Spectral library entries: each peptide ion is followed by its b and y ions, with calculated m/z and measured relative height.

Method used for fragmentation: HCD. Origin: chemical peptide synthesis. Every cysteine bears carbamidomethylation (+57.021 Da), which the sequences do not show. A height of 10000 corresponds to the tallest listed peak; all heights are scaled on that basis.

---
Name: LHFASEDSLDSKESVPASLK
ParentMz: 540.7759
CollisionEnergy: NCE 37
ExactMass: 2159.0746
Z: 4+
mass: [147.113, 251.150, 258.163, 260.197, 347.229, 398.219, 400.682, 418.266, 444.198, 469.256, 479.782, 515.319, 523.298, 556.288, 580.812, 614.387, 637.354, 680.870, 685.330, 701.419, 730.339, 738.383, 800.357, 830.462, 846.420, 887.389, 1000.473, 1115.500, 1202.532]
i: [2700, 6899, 4500, 1300, 1801, 3601, 200, 1700, 200, 1600, 300, 10000, 800, 1100, 1300, 200, 600, 1000, 700, 1000, 200, 400, 1000, 1899, 200, 800, 200, 500, 300]
annotation: ["y1", "b2", "y5^2", "y2", "y3", "b3", "b7^2", "y4", "b8^2", "b4", "y9^2", "y5", "y10^2", "b5", "y11^2", "y6", "y12^2", "y13^2", "b6", "y7", "b13^2", "y14^2", "b7", "y8", "y16^2", "b8", "b9", "b10", "b11"]

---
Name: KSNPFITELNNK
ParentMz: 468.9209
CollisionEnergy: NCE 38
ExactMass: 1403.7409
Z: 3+
mass: [147.113, 216.134, 261.156, 330.177, 375.199, 427.230, 488.283, 574.298, 617.325, 687.382, 718.373, 831.457]
i: [7446, 980, 7252, 10000, 7644, 8230, 8428, 8036, 4311, 1176, 7054, 1764]
annotation: ["y1", "b2", "y2", "b3", "y3", "b4", "y4", "b5", "y5", "b6", "y6", "y7"]

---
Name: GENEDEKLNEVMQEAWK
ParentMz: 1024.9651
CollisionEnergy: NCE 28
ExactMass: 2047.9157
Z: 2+
mass: [147.113, 333.192, 404.229, 430.157, 533.272, 545.184, 661.330, 674.226, 752.877, 758.833, 792.371, 802.321, 810.390, 823.354, 874.912, 891.439, 915.405, 931.933, 951.912, 1020.482, 1029.448, 1134.525, 1158.491, 1247.609, 1257.559, 1375.704, 1388.600, 1504.746, 1516.658, 1716.738]
i: [3157, 10000, 6841, 1053, 4211, 2456, 2808, 4561, 3860, 877, 7017, 1404, 1053, 2808, 1404, 4736, 7192, 9121, 1404, 4211, 2280, 10000, 1053, 9121, 3860, 3333, 2983, 2983, 1053, 1053]
annotation: ["y1", "y2", "y3", "b4", "y4", "b5", "y5", "b6", "y12^2", "b13^2", "y6", "b7", "y13^2", "b14^2", "y14^2", "y7", "b8", "y15^2", "b16^2", "y8", "b9", "y9", "b10", "y10", "b11", "y11", "b12", "y12", "b13", "b15"]

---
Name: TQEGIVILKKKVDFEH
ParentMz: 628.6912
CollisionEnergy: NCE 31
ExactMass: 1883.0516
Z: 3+
mass: [156.077, 230.114, 285.119, 359.156, 416.178, 432.188, 451.740, 515.788, 529.262, 547.215, 572.330, 628.330, 628.872, 646.283, 678.406, 734.948, 741.414, 763.459, 774.378, 827.980, 892.009, 902.473, 1030.568, 1143.652, 1256.736, 1355.805]
i: [10000, 7300, 800, 1000, 400, 1200, 400, 500, 200, 800, 900, 300, 2000, 1000, 2300, 500, 400, 3501, 1300, 7798, 300, 1400, 900, 800, 400, 200]
annotation: ["y1", "b2", "y2", "b3", "b4", "y3", "y7^2", "y8^2", "b5", "y4", "y9^2", "b6", "y10^2", "y5", "y11^2", "y12^2", "b7", "y13^2", "y6", "y14^2", "y15^2", "y7", "y8", "y9", "y10", "y11"]

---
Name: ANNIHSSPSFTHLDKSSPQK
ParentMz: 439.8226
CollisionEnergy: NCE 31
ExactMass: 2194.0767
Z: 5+
mass: [147.113, 186.087, 186.616, 275.171, 337.695, 347.189, 372.224, 395.209, 451.751, 459.256, 491.256, 520.280, 546.288, 570.804, 594.964, 644.338, 674.383, 687.854, 736.381, 779.897, 789.410, 823.413, 902.494, 1039.553]
i: [8301, 4399, 1400, 1100, 900, 2600, 10000, 900, 1200, 3601, 6602, 9902, 4399, 6201, 1600, 6401, 2700, 8701, 4800, 1300, 5801, 1600, 5200, 1500]
annotation: ["y1", "b2", "y3^2", "y2", "y6^2", "y9^3", "y3", "y7^2", "y8^2", "y4", "y13^3", "y9^2", "y5", "y10^2", "y16^3", "y11^2", "y6", "y12^2", "y13^2", "y14^2", "y7", "y15^2", "y8", "y9"]

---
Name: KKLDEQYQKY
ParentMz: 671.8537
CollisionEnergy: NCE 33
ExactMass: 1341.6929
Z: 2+
mass: [182.081, 257.197, 310.176, 370.281, 438.235, 453.240, 485.308, 517.269, 581.317, 601.298, 607.806, 614.351, 729.357, 742.409, 858.399, 905.473, 973.426, 1033.531, 1086.510, 1161.626, 1214.605]
i: [800, 2800, 8398, 1801, 1400, 800, 2600, 1000, 4199, 1400, 2600, 1600, 1000, 3201, 1801, 6401, 2600, 10000, 5801, 400, 2600]
annotation: ["y1", "b2", "y2", "b3", "y3", "b7^2", "b4", "b8^2", "b9^2", "y4", "y9^2", "b5", "y5", "b6", "y6", "b7", "y7", "b8", "y8", "b9", "y9"]

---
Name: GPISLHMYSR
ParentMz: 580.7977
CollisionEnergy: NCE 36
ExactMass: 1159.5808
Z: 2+
mass: [155.081, 175.119, 262.151, 268.166, 347.160, 355.198, 425.214, 447.219, 552.287, 556.255, 605.341, 693.314, 806.398, 893.430, 1006.514]
i: [8599, 4500, 1000, 900, 3101, 1200, 2000, 1200, 500, 4700, 400, 9199, 3899, 10000, 3301]
annotation: ["b2", "y1", "y2", "b3", "y5^2", "b4", "y3", "y7^2", "y9^2", "y4", "b6", "y5", "y6", "y7", "y8"]

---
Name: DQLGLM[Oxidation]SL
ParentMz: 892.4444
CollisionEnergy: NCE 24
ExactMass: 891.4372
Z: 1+
mass: [244.093, 357.177, 366.169, 414.198, 479.253, 527.282, 536.275, 649.359, 674.318, 761.350, 777.417]
i: [900, 700, 6299, 3401, 2700, 6499, 5498, 10000, 10000, 4399, 500]
annotation: ["b2", "b3", "y3", "b4", "y4", "b5", "y5", "y6", "b6", "b7", "y7"]

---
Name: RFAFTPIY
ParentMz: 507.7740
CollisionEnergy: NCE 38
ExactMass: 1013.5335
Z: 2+
mass: [182.081, 295.165, 304.177, 312.169, 375.214, 392.218, 522.282, 623.330, 720.383, 833.467]
i: [3701, 300, 200, 200, 1200, 400, 2200, 10000, 400, 1000]
annotation: ["y1", "y2", "b2", "b5^2", "b3", "y3", "b4", "b5", "b6", "b7"]

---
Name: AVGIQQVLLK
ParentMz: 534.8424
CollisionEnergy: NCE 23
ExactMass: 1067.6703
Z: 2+
mass: [147.113, 171.113, 228.134, 260.197, 341.218, 364.737, 373.281, 421.279, 449.790, 469.277, 472.349, 499.324, 597.336, 600.408, 696.404, 728.466, 809.488, 841.551, 898.572, 922.572]
i: [800, 3601, 1100, 700, 1000, 600, 500, 400, 1500, 300, 300, 1100, 200, 1000, 300, 4900, 400, 600, 10000, 400]
annotation: ["y1", "b2", "b3", "y2", "b4", "y6^2", "y3", "y7^2", "y8^2", "b5", "y4", "y9^2", "b6", "y5", "b7", "y6", "b8", "y7", "y8", "b9"]

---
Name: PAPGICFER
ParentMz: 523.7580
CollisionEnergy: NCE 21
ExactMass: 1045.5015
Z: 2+
mass: [169.097, 439.713, 475.232, 611.261, 781.366, 878.419]
i: [1300, 10000, 500, 200, 100, 1700]
annotation: ["b2", "y7^2", "y8^2", "y4", "y6", "y7"]

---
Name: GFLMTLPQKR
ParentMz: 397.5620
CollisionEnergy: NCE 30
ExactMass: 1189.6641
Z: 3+
mass: [175.119, 205.097, 264.666, 303.214, 318.181, 321.208, 371.732, 431.272, 437.252, 493.794, 528.325, 641.409, 742.457, 873.497]
i: [1100, 2200, 2200, 300, 400, 800, 1000, 400, 2100, 1000, 10000, 1899, 5400, 900]
annotation: ["y1", "b2", "y4^2", "y2", "b3", "y5^2", "y6^2", "y3", "y7^2", "y8^2", "y4", "y5", "y6", "y7"]